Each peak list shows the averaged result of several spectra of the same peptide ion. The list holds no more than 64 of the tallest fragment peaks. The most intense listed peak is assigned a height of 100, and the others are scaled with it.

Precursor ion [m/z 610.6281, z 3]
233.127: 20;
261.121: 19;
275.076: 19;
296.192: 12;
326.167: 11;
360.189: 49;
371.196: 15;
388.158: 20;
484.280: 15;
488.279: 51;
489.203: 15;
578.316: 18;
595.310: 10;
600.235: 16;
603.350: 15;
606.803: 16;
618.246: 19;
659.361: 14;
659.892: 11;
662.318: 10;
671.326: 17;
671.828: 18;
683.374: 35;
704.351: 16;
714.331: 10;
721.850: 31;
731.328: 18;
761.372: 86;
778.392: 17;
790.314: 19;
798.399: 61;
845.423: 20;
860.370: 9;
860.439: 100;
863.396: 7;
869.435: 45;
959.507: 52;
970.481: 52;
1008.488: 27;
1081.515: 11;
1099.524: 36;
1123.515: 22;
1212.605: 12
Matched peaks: b2 275.076 | y3 371.196 | b3 388.158 | y4 484.280 | b4 489.203 | y5-NH3 595.310 | b5-H2O 600.235 | y11^2 606.803 | b5 618.246 | y12-H2O^2 662.318 | y12^2 671.326 | y12^2 iso1 671.828 | y6 683.374 | y13^2 721.850 | b6 731.328 | y14^2 778.392 | y7 798.399 | b7 860.370 | y8 869.435 | y9 970.481 | y10-H2O 1081.515 | y10 1099.524 | y11 1212.605
Possible peptides: {"NC(+57.02)LTEIETADAQLSHK": 0.99}
PTMs: carbamidomethylation on C2 | Chemical formula: C75H124N22O29S | Bonds covered: 11 of 15 | Residues the ladder does not order: N1-C2, A11-Q12, S14-K16

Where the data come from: The sample material stems from Zea mays. Method used for fragmentation: CID.